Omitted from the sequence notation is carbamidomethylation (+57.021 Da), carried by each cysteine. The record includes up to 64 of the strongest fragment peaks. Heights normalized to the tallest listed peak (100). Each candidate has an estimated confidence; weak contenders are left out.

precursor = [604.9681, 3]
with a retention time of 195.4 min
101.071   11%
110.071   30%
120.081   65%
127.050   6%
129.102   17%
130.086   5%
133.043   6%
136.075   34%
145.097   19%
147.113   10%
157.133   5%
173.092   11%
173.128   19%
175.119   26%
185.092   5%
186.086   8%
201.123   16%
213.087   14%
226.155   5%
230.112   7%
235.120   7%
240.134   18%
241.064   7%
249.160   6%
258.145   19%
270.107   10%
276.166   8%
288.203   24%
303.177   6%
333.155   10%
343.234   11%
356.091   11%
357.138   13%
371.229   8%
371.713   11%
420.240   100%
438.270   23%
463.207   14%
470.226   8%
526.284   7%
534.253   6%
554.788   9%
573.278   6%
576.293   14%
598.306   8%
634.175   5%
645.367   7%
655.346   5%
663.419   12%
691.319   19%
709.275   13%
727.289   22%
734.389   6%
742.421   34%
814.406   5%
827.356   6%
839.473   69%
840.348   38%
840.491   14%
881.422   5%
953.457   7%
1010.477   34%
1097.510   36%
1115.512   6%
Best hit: GDFGQLSGPDPPGEVGKR (confidence 90%)
Formula: C78H121N23O27
Theoretical neutral mass: 1811.8802 Da
Error: +1.2 ppm
Intensity explained: 41%
Precursor neutral mass: 1811.882 Da
Order not shown by the fragments: G1-L6, P9-D10, G13-K17
Peak labels:
| m/z | ion |
|---|---|
| 101.071 | immonium Q |
| 120.081 | immonium F |
| 175.119 | y1 |
| 240.134 | int(LSG-H2O) |
| 258.145 | int(LSG) |
| 270.107 | int(GPD) |
| 333.155 | int(FGQ) |
| 357.138 | int(SGPD) |
| 371.713 | y7(2+) |
| 420.240 | y8(2+) |
| 526.284 | y10(2+) |
| 554.788 | y11(2+) |
| 598.306 | y12(2+) |
| 645.367 | y6 |
| 742.421 | y7 |
| 839.473 | y8 |

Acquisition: Species sampled: Homo sapiens. Experimental condition: material: ejaculated spermatozoa. Protease used: trypsin. Fragmentation technique: HCD.